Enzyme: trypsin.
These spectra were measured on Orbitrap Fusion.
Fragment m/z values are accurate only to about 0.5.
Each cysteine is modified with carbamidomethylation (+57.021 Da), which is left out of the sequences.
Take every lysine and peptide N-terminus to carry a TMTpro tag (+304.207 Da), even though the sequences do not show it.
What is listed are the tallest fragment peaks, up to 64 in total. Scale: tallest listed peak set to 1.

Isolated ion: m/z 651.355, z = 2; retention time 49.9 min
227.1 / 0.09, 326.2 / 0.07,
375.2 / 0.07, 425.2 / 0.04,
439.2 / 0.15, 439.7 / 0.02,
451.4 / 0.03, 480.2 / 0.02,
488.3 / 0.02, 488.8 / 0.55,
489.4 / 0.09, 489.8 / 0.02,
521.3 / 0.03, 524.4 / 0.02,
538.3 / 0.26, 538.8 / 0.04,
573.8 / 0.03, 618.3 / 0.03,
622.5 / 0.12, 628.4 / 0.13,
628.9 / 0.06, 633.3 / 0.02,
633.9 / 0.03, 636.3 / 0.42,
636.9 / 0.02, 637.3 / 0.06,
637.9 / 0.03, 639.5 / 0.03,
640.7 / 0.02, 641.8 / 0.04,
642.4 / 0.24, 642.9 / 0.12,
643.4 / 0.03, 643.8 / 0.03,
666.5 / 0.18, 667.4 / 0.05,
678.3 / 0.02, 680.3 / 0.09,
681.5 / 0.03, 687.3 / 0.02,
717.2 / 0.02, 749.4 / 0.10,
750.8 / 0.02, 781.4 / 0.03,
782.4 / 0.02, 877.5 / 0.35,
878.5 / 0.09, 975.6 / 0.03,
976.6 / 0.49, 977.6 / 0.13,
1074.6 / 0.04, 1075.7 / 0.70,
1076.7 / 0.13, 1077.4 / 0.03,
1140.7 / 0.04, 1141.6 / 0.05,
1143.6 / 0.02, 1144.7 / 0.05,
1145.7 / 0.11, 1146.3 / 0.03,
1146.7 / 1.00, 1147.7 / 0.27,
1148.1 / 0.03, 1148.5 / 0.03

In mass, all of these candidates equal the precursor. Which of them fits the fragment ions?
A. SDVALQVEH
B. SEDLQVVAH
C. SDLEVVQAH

Candidate B, SEDLQVVAH.

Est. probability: 99%
Peak assignments:
227.1,y2
326.2,y3
425.2,y4
521.3,b2
636.3,b3
642.4,p-18^2
666.5,y6
667.4,y6+i
749.4,b4
781.4,y7
877.5,b5
878.5,b5+i
976.6,b6
977.6,b6+i
1075.7,b7
1076.7,b7+i
1146.7,b8
1147.7,b8+i